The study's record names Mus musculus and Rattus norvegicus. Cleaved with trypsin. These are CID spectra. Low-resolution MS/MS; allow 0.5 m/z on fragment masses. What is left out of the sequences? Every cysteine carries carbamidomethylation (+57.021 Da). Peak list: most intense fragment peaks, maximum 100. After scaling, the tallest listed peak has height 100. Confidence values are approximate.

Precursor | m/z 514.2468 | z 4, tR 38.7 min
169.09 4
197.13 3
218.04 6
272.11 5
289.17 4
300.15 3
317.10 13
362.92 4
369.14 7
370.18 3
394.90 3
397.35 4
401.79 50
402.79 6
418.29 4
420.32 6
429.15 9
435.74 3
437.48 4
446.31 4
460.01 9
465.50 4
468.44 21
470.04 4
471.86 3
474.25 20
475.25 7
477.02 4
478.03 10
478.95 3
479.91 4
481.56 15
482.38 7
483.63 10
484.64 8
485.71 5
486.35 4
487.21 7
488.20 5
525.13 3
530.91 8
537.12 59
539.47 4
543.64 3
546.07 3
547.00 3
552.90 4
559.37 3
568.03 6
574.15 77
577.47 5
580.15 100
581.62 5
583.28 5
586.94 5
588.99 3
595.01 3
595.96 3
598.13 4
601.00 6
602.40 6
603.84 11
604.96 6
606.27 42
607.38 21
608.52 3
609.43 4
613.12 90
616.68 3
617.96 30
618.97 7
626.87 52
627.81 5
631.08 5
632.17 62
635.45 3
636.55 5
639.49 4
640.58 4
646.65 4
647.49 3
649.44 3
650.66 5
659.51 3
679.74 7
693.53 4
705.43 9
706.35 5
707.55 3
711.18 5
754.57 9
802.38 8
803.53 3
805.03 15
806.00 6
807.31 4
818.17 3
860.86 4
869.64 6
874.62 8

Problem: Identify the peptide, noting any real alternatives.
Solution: CGVETSNNRPHPVWLCK [0.99]

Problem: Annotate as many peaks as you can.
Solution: b2 (218.04); b3 (317.10); y6^2 (401.79); y11^3 (474.25); b13^3 (483.63); y13^3 (537.12); y14^3 (580.15); y4 (606.27); y4 13C (607.38); y15^3 (613.12); b11-H2O^2 (617.96); b11^2 (626.87); y16^3 (632.17); y5 (705.43); y5 13C (706.35); y12^2 (754.57); y6 (802.38); y6 13C (803.53); y13^2 (805.03)